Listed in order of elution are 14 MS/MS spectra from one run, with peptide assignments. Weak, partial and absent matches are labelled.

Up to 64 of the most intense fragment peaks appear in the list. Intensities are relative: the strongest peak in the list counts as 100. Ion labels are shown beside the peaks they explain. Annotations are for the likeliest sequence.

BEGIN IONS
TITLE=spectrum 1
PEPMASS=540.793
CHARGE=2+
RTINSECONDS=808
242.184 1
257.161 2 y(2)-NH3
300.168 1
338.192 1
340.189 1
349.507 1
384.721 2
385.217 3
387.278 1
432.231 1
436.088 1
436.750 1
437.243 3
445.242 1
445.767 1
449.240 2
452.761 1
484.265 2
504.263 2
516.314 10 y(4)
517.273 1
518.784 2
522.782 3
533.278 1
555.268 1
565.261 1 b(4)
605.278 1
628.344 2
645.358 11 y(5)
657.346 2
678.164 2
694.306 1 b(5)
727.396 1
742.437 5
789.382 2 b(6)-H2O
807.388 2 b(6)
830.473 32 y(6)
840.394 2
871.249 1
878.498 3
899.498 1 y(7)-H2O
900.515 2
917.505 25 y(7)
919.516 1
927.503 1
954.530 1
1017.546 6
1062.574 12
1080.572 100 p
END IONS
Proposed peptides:
  YSK(cam)EELVR | moderate, 75%

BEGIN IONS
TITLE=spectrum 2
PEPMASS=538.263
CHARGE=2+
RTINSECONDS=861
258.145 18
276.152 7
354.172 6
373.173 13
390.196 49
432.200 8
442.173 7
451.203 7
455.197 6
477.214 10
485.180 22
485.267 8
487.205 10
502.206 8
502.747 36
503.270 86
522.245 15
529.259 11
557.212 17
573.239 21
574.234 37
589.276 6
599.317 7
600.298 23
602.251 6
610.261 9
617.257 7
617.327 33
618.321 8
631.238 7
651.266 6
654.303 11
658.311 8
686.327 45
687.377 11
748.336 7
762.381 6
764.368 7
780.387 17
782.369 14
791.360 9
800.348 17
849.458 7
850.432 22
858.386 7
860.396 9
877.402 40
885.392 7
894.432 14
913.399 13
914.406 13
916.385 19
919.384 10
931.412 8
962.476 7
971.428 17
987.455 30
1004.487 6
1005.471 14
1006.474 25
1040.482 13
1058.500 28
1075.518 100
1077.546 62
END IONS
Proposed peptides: no peptide assigned

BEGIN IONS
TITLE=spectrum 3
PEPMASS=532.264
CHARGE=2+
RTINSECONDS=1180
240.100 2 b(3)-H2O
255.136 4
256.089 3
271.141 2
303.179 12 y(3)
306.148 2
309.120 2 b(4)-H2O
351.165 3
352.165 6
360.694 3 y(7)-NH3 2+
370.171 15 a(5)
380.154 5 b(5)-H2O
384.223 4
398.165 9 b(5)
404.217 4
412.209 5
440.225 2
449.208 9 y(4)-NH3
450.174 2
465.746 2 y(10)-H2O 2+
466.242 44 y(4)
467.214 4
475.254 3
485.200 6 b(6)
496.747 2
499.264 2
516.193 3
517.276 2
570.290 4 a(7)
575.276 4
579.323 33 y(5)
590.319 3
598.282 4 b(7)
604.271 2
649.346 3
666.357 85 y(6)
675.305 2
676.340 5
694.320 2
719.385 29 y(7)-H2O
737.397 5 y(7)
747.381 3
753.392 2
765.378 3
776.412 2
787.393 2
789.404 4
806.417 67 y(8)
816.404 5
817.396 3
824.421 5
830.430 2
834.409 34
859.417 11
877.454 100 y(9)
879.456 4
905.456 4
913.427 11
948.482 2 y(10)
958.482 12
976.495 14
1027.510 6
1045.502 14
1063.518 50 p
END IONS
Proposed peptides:
  DAAS(-h2o)ASIYGAR | strong, 90%
Matched intensity: 69%
Bonds covered: 8 of 10
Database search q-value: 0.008

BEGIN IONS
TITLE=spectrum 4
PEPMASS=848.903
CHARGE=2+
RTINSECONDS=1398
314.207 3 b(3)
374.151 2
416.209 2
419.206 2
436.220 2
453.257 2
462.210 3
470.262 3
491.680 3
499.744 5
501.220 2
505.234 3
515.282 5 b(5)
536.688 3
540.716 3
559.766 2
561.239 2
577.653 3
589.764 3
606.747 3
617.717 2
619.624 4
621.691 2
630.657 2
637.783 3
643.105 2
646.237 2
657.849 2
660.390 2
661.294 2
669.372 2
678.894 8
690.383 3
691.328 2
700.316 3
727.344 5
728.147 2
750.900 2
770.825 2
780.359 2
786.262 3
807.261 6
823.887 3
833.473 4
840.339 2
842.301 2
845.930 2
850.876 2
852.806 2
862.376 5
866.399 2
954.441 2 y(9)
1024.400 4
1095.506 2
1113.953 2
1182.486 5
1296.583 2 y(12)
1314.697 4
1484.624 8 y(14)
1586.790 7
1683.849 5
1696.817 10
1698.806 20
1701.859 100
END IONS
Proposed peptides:
  LVTSNPMYSSQGGEAR | weak, 55%

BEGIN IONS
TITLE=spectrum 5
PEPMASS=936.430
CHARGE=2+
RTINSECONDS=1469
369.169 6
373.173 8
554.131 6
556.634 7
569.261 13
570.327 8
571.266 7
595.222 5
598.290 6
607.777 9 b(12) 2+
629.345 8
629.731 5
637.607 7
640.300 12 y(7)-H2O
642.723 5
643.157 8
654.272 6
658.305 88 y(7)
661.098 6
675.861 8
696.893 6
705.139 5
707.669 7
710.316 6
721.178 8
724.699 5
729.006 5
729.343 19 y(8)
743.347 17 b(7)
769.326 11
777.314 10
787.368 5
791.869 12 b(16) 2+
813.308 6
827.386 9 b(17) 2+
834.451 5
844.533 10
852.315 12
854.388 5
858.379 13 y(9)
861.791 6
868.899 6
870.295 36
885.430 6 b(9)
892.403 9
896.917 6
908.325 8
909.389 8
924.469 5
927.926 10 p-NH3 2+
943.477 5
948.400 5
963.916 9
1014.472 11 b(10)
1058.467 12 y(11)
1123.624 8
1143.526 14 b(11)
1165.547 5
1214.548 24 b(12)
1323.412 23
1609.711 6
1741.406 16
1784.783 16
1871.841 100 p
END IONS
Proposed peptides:
  GAEKEVEAAEEAPAAEAEA | strong, 90%
Matched intensity: 47%
Bonds covered: 8 of 18
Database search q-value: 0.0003
Species: Flavobacterium johnsoniae

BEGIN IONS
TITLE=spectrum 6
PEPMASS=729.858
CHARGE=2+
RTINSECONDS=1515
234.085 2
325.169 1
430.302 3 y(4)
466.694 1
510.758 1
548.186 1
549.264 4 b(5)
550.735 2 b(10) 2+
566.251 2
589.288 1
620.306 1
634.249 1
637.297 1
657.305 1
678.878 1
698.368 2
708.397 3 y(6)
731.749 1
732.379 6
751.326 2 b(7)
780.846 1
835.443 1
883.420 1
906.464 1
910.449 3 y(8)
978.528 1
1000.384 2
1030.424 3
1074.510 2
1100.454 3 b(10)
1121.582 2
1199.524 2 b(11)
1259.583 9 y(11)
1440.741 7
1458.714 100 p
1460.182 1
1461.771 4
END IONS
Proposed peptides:
  AKADYSDYN(deam)AVIK | strong, 95%
Matched intensity: 72%
Bonds covered: 6 of 12
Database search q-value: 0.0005
Species: Flavobacterium johnsoniae

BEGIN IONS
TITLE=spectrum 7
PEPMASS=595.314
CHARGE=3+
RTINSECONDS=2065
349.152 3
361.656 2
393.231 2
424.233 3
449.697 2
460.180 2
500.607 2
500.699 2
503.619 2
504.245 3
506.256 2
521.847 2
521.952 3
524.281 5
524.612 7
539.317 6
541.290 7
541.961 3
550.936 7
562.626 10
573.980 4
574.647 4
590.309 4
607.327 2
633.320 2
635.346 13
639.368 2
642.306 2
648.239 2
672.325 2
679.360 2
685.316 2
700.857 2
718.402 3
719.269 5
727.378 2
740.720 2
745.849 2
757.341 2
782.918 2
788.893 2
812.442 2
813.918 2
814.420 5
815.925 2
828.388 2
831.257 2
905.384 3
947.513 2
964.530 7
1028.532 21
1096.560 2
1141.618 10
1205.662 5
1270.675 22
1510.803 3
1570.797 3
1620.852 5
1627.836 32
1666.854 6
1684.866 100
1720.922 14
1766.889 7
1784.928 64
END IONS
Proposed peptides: not identified

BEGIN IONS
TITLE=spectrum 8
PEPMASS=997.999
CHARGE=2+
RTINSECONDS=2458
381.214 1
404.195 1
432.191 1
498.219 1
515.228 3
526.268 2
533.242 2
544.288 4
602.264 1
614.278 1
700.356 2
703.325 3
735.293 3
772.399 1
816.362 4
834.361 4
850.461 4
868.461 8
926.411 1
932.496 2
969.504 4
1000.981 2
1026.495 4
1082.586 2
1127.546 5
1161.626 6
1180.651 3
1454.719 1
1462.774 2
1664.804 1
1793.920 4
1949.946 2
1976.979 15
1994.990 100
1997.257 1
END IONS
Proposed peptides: not identified

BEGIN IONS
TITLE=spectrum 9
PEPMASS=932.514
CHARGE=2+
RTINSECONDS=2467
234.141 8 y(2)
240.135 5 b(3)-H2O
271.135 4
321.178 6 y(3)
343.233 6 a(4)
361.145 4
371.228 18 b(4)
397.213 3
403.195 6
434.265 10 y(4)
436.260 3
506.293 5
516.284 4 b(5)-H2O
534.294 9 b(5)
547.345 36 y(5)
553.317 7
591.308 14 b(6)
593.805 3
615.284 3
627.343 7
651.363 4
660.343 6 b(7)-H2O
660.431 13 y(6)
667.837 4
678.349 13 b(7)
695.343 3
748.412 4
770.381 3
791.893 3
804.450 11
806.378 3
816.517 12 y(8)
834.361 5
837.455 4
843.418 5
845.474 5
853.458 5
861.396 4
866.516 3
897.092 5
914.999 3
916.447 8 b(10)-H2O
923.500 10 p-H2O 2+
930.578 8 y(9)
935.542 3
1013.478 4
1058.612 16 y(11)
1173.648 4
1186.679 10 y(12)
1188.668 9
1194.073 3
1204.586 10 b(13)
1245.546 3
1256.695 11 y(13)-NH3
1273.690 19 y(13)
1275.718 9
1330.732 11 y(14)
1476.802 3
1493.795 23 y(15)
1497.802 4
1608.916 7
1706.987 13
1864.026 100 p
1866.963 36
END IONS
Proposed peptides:
  ASVLYGSQGANGVILLSSK | very strong, 99%
Matched intensity: 64%
Bonds covered: 12 of 18
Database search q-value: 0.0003

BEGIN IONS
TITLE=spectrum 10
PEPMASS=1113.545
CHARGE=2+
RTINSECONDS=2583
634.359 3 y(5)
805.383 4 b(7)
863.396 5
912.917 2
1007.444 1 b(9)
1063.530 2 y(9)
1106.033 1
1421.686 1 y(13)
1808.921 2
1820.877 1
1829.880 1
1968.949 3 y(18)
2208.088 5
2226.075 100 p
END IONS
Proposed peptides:
  WAFTGEISN(deam)GVTVNDPQYVK | strong, 90%
Matched intensity: 87%
Bonds covered: 5 of 19
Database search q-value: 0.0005
Species: Flavobacterium johnsoniae

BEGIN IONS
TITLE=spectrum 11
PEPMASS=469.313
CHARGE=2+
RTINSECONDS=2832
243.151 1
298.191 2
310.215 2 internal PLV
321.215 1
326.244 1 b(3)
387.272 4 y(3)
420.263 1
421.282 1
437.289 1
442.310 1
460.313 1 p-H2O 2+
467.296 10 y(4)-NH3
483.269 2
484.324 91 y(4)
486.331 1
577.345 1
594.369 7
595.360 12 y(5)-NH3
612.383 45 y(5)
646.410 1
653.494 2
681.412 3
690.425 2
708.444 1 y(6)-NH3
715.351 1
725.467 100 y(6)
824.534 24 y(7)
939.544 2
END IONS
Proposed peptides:
  IVIQPLVR | very strong, 99%
Matched intensity: 90%
Bonds covered: 5 of 7
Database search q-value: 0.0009
Species: Flavobacterium johnsoniae

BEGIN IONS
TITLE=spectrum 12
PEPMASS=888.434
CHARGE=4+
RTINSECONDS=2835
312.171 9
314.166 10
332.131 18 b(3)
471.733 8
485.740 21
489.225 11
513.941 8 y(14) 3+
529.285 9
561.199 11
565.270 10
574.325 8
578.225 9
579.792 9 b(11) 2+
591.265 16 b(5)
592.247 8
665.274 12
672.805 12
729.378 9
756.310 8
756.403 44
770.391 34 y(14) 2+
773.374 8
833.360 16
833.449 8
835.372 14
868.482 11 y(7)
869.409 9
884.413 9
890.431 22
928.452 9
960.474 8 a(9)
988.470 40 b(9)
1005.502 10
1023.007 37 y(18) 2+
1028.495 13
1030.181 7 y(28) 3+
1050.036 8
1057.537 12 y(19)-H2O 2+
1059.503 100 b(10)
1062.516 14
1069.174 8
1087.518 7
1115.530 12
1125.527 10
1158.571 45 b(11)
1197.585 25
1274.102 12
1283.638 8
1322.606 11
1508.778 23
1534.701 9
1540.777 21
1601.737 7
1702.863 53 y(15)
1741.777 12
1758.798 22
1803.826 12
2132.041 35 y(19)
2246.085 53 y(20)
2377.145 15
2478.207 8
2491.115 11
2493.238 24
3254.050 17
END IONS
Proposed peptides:
  MAEMKPNSVAVFNSNDIYPISADSTLPFAQHR | strong, 90%
Matched intensity: 44%
Bonds covered: 12 of 31
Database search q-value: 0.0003
Species: Flavobacterium johnsoniae

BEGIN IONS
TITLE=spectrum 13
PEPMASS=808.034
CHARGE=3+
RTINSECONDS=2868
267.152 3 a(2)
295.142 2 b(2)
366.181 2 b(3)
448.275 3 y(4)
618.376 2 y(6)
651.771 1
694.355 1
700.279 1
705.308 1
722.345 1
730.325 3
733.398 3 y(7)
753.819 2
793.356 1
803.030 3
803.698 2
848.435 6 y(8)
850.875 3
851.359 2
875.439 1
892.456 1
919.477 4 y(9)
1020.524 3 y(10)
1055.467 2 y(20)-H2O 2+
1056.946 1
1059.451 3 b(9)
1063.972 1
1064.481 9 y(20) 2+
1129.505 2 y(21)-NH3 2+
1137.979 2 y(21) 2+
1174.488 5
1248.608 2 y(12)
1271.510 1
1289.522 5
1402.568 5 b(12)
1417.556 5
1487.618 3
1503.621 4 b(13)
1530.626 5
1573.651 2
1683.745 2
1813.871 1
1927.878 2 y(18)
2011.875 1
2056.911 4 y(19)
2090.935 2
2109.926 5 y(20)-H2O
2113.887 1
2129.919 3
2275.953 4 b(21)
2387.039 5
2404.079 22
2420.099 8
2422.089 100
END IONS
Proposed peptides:
  FFAEDLGILDNNTADDAVTTVK plus an iron(III) ion in place of three protons (+52.911 Da), site not determined | strong, 90%
Species: Flavobacterium johnsoniae

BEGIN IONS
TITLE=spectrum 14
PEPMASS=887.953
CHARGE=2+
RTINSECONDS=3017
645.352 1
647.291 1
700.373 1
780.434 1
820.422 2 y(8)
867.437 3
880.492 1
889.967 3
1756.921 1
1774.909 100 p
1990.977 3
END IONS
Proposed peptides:
  LTYYMGLLESPIAGPK + a sodium ion in place of a proton (+21.982 Da) (site open) | weak, 40%

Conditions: The analysed material came from Flavobacterium johnsoniae. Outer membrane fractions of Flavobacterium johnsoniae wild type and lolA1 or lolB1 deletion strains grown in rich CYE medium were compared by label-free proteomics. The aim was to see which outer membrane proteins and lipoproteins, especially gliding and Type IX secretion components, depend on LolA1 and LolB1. The digestion used trypsin. Mass spectrometer: timsTOF Pro.